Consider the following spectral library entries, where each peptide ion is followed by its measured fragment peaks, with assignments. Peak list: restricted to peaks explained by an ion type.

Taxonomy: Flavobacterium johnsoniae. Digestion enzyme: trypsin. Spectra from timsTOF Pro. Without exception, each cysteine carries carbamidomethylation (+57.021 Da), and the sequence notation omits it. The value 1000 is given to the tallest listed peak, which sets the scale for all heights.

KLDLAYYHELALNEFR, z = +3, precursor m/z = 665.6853
1995.04[1000] "parent"
567.28[196] "b_9++"
991.52[129] "y_8"
660.34[105] "y_5-H2O"
1866.95[79] "y_15"
862.48[71] "y_7"
749.39[69] "y_6"
502.76[53] "b_8++"
565.27[52] "y_4"
678.36[35] "y_5"
877.43[34] "y_14++"
867.47[32] "b_7"
564.80[31] "y_9++"
322.19[29] "y_2"
925.45[29] "y_15-NH3++"
727.85[21] "y_11++"
660.02[18] "parent-NH3+++"
715.89[18] "b_12++"
704.39[15] "b_6"
623.82[13] "b_10++"
464.20[13] "YYH internal"
974.51[12] "y_8-NH3"
ID confidence: near certain, 99%